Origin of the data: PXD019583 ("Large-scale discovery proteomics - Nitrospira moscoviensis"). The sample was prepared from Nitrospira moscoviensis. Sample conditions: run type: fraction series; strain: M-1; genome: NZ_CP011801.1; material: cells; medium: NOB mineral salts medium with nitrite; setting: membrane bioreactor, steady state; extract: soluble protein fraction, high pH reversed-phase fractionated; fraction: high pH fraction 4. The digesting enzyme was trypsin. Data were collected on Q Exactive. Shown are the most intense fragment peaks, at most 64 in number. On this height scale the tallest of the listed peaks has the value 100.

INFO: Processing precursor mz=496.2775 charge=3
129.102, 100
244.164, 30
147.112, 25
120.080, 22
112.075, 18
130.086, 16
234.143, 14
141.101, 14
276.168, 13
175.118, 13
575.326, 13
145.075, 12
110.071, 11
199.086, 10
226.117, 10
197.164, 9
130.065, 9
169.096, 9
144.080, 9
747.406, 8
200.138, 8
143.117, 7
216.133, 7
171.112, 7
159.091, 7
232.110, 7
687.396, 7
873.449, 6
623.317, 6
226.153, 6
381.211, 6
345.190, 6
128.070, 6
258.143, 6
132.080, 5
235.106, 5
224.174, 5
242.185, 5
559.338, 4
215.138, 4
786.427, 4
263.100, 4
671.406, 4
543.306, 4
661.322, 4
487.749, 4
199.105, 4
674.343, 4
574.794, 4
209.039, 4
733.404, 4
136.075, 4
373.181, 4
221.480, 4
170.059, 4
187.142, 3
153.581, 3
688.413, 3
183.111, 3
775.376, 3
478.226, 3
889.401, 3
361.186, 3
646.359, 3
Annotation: 147.112 -> y1+, 244.164 -> y2+, 543.306 -> y5+, 671.406 -> y6+, 786.427 -> y7+, 873.449 -> y8+, 574.794 -> y11++, 623.317 -> y12++, 242.185 -> b2+, 129.102 -> y1-H2O+, 130.086 -> y1-NH3+, 226.153 -> y2-H2O+, 224.174 -> b2-H2O+, 226.117 -> internal PAG, 478.226 -> internal FSN(+0.98)K, 120.080 -> Imm-F
Peptide call: KLPAGFSN(+0.98)KGEIPK (confidence 99%)
Mods: deamidation on N8; Elemental formula: C68H111N17O20; Calculated mass: 1485.8191 Da; Precursor mass error: -5.7 ppm; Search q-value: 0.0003; Neutral mass: 1485.811 Da; Stretches of unproven order: K1-L2, A4-F6, G10-I12